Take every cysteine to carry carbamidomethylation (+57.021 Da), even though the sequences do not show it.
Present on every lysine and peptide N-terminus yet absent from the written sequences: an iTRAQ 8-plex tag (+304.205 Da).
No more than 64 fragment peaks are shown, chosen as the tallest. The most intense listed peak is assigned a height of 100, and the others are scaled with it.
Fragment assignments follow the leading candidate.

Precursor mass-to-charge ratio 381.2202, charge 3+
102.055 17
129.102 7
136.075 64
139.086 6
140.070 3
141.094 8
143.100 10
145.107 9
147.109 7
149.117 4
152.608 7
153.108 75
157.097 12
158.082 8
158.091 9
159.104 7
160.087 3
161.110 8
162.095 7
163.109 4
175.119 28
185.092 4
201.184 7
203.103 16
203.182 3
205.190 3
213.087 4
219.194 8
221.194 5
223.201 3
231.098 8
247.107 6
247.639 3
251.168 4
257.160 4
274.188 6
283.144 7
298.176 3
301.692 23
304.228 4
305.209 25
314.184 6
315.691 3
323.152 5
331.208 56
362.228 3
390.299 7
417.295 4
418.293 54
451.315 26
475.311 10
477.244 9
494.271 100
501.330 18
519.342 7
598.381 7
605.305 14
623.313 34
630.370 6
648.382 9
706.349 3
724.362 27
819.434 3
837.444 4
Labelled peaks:
  175.12 y1 +R
  274.19 y2 +V
  331.21 y3 +G
  494.27 y4 +Y
  247.64 y4 2+
  623.31 y5 +E
  724.36 y6 +T
  418.29 b1 +L
  519.34 b2 +T
  648.38 b3 +E
  158.09 y1-NH3
  257.16 y2-NH3
  314.18 y3-NH3
  477.24 y4-NH3
  605.31 y5-H2O
  706.35 y6-H2O
  501.33 b2-H2O
  630.37 b3-H2O
  390.30 a1
  129.10 internal GV-CO
  157.10 internal GV
  203.10 internal TE-CO
  213.09 internal TE-H2O
  231.10 internal TE
  102.06 immonium E
  136.08 immonium Y
  305.21 cleaved tag
Interpretation: LTEYGVR, almost certain, 99%
Modifications: only the fixed ones | Monoisotopic mass: 1140.6446 Da | Matched intensity: 64% | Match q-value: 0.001 | Species: Phaeodactylum tricornutum | Measured neutral mass: 1140.639 Da

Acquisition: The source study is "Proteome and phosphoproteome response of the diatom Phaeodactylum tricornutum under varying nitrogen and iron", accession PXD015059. Sampled organism(s): Phaeodactylum tricornutum. Recorded for this sample: material: cells. The proteins underwent trypsin digestion. The peptides were measured on LTQ Orbitrap Velos.